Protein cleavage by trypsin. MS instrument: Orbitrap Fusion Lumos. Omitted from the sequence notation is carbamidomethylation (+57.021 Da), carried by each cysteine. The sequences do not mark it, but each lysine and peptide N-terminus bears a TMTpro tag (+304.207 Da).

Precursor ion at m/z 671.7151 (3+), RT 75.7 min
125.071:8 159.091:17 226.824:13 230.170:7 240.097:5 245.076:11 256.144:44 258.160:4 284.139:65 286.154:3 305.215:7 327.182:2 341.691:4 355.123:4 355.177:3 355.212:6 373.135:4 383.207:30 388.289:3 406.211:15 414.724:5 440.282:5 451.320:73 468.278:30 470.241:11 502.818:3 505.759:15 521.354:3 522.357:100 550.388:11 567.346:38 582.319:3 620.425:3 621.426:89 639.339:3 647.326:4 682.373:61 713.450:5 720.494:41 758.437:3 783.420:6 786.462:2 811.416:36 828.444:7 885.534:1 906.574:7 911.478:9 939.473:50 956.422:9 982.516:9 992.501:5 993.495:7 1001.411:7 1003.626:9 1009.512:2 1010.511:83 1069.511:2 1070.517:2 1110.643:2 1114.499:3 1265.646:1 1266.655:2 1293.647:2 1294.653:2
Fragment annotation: y1 +K (451.320), y2 +A (522.357), y3 +V (621.426), y4 +V (720.494), y5 +W (906.574), y6 +P (1003.626), b1 +Y (468.278), b2 +V (567.346), b3 +D (682.373), b4 +E (811.416), b5 +Q (939.473), b6 +A (1010.511), b8 +PW (1293.647), b6-H2O (992.501), a1 (440.282), a4 (783.420), a5 (911.478), a6 (982.516), a8 (1265.646), internal DE (245.076), internal PW-CO (256.144), internal WV-CO (258.160), internal PW (284.139), internal WV (286.154), internal DEQ-H2O (355.123), internal APW (355.177), internal DEQ (373.135), internal PWV (383.207), imm(W) (159.091), tag ion (305.215), a8 isotope (1266.655), b8 isotope (1294.653)
ID: YVDEQAPWVVAK [99%]
PTMs: only the fixed ones; Monoisotopic mass: 2012.1228 Da; Cleavages seen: 11 of 11; Observed mass: 2012.123 Da; Order not fixed by the main ion series: none